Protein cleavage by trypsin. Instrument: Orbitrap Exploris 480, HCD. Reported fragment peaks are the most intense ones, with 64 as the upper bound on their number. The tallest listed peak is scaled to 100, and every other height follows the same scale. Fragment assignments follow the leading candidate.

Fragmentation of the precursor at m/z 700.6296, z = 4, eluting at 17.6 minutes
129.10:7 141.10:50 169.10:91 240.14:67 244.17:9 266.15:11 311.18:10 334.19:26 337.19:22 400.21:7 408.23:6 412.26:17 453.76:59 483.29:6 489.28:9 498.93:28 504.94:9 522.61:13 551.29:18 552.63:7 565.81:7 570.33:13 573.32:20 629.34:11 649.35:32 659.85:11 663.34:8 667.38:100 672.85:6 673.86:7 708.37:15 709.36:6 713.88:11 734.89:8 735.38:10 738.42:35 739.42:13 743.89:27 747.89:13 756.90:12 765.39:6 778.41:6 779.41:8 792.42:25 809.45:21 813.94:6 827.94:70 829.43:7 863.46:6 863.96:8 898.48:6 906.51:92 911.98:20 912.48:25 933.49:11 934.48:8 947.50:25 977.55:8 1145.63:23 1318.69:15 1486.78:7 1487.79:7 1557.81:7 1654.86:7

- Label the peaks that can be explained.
  244.17: y2+ +PK; 412.26: y4+ +PA; 483.29: y5+ +A; 570.33: y6+ +S; 667.38: y7+ +P; 334.19: y7++; 738.42: y8+ +A; 809.45: y9+ +A; 906.51: y10+ +P; 453.76: y10++; 977.55: y11+ +A; 489.28: y11++; 1145.63: y13+ +PA; 573.32: y13++; 169.10: b2+ +PA; 266.15: b3+ +P; 337.19: b4+ +A; 933.49: b9+; 551.29: b11++ +PA; 649.35: b13++ +PV; 756.90: b15++ +QS; 792.42: b16++ +A; 1654.86: b17+ +A; 827.94: b17++; 911.98: b19++ +PA; 947.50: b20++ +A; 129.10: y1-H2O+; 747.89: b15-H2O++; 1318.69: b29-NH3++; 141.10: a2+; 240.14: internal APA; 311.18: internal AAPA; 408.23: internal PAAPA; 912.48: b19++ iso1

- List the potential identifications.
  PAPAPVEDRPAPVQSAAPAAPAAPSAPAPK, very strong, 99%

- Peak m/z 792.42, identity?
  m/z 792.42 is identified as b16++, representing the first 16 residues (PAPAPVEDRPAPVQSA), charge 2+.

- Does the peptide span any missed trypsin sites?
  Count: 0.

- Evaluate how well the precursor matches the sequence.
  Referenced to the computed m/z of 700.6252, the error is +6.3 ppm.